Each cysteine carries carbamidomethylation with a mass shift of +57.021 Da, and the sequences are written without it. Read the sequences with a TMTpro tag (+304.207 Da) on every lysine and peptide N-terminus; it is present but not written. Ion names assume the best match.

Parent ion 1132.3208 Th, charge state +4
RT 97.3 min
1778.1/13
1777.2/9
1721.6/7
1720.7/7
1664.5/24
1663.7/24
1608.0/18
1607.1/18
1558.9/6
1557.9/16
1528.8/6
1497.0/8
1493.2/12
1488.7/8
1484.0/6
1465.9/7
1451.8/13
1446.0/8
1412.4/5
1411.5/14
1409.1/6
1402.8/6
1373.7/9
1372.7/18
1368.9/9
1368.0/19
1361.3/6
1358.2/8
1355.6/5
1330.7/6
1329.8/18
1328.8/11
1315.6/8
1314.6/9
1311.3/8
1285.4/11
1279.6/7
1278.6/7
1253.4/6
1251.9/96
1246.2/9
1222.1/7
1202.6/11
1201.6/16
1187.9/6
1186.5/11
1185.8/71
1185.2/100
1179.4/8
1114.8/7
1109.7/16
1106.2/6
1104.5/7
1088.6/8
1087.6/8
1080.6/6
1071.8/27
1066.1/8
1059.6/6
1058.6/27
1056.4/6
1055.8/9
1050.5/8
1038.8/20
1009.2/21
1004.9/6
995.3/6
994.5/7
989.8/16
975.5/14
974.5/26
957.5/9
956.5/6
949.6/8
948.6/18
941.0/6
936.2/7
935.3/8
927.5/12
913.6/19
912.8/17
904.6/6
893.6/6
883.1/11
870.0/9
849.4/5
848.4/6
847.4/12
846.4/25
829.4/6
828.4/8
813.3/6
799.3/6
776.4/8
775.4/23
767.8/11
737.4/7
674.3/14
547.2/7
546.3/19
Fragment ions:
546.3 → y4
547.2 → y4 isotope
674.3 → y5
775.4 → y6
776.4 → y6 isotope
828.4 → y7-H2O
846.4 → y7
847.4 → y7 isotope
893.6 → b5
956.5 → y8-H2O
957.5 → y8-NH3
974.5 → y8
975.5 → y8 isotope
994.5 → b6
1087.6 → y9
1109.7 → b7
1201.6 → y10
1202.6 → y10 isotope
1311.3 → b20++
1314.6 → y11
1315.6 → y11 isotope
1368.0 → b21++
1411.5 → b22++
1493.2 → b23++
1607.1 → b25++
1777.2 → b28++
Ranking: {"LNLFTTDEEEEQAALTRPEELSYEVINIQATQDQQR": 0.90}
Modified residues: only the fixed ones; Molecular formula: C188[13C]7H310N50[15N]2O71; Precursor mass error: +2.6 ppm; Backbone bonds with an ion: 15 of 35; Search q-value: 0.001; From protein: Protein OSCP1 (OSCP1, Q8WVF1); Protein positions: 320-355; Species: Homo sapiens; Order not fixed by the main ion series: L1-T5, E8-E20, E24-V25, D33-R36

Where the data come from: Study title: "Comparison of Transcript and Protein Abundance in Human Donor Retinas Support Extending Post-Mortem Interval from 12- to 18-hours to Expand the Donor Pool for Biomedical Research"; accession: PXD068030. Taxonomy: Homo sapiens. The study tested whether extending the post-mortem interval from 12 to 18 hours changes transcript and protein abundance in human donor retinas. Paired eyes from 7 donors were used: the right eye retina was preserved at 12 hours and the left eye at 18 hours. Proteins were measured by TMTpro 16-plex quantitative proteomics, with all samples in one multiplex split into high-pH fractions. The sample: material: retina (macular punch inferior to fovea); mixed in multiplex: post-mortem interval 12 h and 18 h, 7 donors; fraction: high pH fraction 23% acetonitrile. Digestion was done with trypsin. Data were collected with CID fragmentation on Orbitrap Eclipse. Fragment m/z values are accurate only to about 0.5.